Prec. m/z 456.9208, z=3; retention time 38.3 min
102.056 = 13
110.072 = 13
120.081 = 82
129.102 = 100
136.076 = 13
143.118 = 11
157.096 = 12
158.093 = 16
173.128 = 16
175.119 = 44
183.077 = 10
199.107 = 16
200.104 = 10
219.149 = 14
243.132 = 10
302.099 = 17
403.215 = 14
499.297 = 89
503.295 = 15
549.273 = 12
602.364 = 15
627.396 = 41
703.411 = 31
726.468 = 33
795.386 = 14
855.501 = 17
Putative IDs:
1. VGDELEVKGPLGR 99%
Modifications: none
Elemental formula: C59H101N17O20
Precursor mass error: -0.2 ppm
Cleavages seen: 6 of 12
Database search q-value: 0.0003
Precursor neutral mass: 1367.741 Da
Stretches of unproven order: V1-G2, D3-L5, G9-G12
Ions assigned: 102.056 = imm E, 129.102 = a(2), 157.096 = b(2), 158.093 = y(1)-NH3, 175.119 = y(1), 243.132 = int. EL, 302.099 = int. GDE, 499.297 = y(5), 627.396 = y(6), 726.468 = y(7), 855.501 = y(8)

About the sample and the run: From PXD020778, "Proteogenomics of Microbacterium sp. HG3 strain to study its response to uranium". The material is from Microbacterium sp. Conditions of this sample: strain: HG3. The digesting enzyme was trypsin. MS used: Q Exactive HF.